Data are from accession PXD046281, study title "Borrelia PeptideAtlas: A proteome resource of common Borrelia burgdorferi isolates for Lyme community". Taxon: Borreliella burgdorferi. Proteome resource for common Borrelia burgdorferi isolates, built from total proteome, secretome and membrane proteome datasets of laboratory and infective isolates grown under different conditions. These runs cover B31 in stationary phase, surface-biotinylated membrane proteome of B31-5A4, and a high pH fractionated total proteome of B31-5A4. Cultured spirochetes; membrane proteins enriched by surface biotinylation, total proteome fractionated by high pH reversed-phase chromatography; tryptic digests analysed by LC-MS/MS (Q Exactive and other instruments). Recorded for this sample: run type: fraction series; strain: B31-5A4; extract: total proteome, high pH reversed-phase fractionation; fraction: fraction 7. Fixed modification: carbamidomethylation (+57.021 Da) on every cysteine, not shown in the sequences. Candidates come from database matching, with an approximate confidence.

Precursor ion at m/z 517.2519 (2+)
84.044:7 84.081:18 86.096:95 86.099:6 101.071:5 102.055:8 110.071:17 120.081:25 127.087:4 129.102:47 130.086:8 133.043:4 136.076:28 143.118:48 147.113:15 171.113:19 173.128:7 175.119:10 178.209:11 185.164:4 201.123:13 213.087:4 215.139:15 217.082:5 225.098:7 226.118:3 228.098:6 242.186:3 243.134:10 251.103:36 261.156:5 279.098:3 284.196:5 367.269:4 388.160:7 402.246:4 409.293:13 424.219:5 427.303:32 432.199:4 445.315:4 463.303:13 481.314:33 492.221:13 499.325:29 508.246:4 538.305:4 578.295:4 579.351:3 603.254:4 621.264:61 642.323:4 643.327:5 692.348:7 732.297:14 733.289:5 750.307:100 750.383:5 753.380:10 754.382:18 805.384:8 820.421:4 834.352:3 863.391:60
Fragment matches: none made
Interpretation: unidentified